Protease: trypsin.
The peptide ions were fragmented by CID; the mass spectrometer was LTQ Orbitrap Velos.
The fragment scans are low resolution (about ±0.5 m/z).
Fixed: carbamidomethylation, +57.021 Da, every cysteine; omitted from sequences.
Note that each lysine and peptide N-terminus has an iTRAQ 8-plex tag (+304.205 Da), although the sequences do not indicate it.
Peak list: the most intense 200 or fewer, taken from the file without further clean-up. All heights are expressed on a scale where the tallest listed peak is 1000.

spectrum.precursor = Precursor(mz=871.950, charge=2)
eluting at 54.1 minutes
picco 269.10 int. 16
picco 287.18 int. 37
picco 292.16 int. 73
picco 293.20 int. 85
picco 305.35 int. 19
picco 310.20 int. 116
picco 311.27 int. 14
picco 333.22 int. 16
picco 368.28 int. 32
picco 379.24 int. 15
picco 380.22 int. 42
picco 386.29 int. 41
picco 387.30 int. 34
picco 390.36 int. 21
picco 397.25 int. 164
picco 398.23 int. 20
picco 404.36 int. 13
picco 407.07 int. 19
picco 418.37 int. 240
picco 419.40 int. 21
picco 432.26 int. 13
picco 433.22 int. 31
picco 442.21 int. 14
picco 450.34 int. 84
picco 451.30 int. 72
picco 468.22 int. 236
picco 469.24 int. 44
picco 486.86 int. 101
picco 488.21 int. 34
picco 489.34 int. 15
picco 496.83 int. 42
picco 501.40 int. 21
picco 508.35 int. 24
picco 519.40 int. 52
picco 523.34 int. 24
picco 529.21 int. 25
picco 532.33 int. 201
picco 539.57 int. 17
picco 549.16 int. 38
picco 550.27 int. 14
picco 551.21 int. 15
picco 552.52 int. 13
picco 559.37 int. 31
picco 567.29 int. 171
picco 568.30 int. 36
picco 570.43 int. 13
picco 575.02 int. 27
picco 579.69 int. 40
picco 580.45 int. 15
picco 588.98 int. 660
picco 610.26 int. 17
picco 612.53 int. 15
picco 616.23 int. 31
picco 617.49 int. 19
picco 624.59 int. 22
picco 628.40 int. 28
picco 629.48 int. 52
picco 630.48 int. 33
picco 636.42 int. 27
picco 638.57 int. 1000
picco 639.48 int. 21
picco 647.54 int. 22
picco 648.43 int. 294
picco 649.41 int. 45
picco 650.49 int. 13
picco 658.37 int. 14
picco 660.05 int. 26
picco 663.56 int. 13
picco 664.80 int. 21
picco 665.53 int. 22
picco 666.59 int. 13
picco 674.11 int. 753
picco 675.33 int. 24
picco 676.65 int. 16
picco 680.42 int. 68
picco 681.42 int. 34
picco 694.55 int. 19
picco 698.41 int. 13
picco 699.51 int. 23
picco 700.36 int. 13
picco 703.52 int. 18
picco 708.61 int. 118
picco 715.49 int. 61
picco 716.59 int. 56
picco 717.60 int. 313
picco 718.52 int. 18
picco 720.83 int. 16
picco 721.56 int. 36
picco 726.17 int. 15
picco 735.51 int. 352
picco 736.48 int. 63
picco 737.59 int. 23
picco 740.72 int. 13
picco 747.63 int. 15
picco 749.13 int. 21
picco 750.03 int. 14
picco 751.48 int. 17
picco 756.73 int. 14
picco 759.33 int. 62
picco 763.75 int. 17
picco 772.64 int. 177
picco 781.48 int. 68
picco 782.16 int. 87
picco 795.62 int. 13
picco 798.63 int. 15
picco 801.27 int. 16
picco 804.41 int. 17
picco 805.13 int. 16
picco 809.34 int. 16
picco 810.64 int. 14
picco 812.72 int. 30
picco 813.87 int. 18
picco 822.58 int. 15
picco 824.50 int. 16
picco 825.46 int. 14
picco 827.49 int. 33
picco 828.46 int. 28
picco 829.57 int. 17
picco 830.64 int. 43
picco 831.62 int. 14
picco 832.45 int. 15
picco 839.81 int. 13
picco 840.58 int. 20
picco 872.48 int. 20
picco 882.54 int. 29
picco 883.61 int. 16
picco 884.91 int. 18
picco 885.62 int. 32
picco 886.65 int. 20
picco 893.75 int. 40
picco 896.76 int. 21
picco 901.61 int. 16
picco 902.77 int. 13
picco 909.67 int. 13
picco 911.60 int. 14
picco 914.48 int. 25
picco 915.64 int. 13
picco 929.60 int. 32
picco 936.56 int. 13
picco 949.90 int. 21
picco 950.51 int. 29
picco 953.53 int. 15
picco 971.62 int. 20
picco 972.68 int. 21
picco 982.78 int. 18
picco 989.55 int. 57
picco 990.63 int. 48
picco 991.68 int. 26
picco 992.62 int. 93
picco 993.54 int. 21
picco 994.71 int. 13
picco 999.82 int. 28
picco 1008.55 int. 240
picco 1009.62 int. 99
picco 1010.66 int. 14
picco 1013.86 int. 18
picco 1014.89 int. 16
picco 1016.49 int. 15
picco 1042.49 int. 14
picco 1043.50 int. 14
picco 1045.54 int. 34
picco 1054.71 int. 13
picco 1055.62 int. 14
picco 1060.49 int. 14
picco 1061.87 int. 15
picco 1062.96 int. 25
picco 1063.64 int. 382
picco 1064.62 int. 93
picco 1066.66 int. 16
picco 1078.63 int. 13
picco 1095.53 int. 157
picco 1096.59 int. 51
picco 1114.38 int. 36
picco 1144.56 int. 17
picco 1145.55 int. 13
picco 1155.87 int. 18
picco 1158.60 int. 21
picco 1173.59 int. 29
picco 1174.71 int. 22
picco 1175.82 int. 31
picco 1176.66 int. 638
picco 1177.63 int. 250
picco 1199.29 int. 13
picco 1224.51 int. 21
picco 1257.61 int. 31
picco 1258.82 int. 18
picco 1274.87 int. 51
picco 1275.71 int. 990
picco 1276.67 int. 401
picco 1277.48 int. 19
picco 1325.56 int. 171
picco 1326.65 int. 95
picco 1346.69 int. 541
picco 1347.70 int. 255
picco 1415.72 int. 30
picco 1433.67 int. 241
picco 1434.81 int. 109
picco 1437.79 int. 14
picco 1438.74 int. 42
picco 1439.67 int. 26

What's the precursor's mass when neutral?
Result 1741.885 Da; calc: (m/z − 1.00728) × 2.

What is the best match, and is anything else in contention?
1) LTESPCALVASQY [high]

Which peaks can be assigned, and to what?
292.16 is y2-H2O+, 293.20 is y2-NH3+, 310.20 is y2+, 380.22 is y3-NH3+, 390.36 is a1+, 397.25 is y3+, 398.23 is y3+ M+1, 418.37 is b1+, 419.40 is b1+ M+1, 468.22 is y4+, 469.24 is y4+ M+1, 501.40 is b2-H2O+, 519.40 is b2+, 567.29 is y5+, 568.30 is y5+ M+1, 648.43 is b3+, 649.41 is b3+ M+1, 680.42 is y6+, 681.42 is y6+ M+1, 735.51 is b4+, 736.48 is b4+ M+1, 992.62 is b6+, 993.54 is b6+ M+1, 1008.55 is y9+, 1009.62 is y9+ M+1, 1045.54 is b7-H2O+, 1063.64 is b7+, 1064.62 is b7+ M+1, 1095.53 is y10+, 1096.59 is y10+ M+1, 1158.60 is b8-H2O+, 1176.66 is b8+, 1177.63 is b8+ M+1, 1224.51 is y11+, 1275.71 is b9+, 1276.67 is b9+ M+1, 1325.56 is y12+, 1326.65 is y12+ M+1, 1346.69 is b10+, 1347.70 is b10+ M+1, 1415.72 is b11-H2O+, 1433.67 is b11+, 1434.81 is b11+ M+1

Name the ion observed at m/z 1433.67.
m/z 1433.67 is b11+: the first 11 residues (LTESPCALVAS), charge 1+.